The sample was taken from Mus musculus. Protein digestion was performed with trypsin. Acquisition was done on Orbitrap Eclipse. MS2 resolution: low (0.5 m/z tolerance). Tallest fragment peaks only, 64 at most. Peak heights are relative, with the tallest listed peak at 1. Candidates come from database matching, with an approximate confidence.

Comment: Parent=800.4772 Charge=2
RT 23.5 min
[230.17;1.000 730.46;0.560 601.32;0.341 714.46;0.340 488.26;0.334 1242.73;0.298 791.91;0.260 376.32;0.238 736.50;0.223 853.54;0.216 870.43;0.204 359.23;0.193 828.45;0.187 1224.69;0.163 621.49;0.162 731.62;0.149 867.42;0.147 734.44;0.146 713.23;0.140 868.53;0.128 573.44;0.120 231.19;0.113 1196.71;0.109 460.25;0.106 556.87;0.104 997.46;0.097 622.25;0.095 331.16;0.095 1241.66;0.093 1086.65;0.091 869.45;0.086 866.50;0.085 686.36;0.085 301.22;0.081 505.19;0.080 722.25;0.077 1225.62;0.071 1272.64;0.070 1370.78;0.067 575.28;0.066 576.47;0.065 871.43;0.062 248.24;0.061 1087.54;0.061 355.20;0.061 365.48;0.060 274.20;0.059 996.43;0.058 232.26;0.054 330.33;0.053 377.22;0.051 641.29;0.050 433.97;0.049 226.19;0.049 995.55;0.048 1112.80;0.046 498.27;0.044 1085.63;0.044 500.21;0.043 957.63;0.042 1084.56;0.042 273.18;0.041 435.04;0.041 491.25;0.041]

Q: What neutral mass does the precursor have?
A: (m/z − 1.00728) × 2 = 1598.940 Da.

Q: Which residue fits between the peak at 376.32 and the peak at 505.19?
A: Observed 128.87, residue mass 129.04, matched to glutamate (E).

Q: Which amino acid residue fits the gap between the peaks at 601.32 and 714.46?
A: A gap of 113.14 fits leucine or isoleucine (L/I), residue mass 113.08.

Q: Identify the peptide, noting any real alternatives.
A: (tmt)-EELLRPQEK(tmt)
Posterior probability: 99%
Runners-up: none in contention

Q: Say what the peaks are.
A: 331.16 [a1]; 359.23 [b1]; 376.32 [y1]; 377.22 [y1 iso1]; 460.25 [a2]; 488.26 [b2]; 505.19 [y2]; 556.87 [y7(2+)]; 573.44 [a3]; 601.32 [b3]; 621.49 [y8(2+)]; 714.46 [b4]; 730.46 [y4]; 731.62 [y4 iso1]; 853.54 [b5-NH3]; 870.43 [b5]; 871.43 [b5 iso1]; 1112.80 [y7]; 1196.71 [a8]; 1224.69 [b8]; 1225.62 [b8 iso1]; 1241.66 [y8]

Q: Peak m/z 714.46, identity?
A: The peak at m/z 714.46 comes from b4, that is, the first 4 residues (EELL), charge 1+.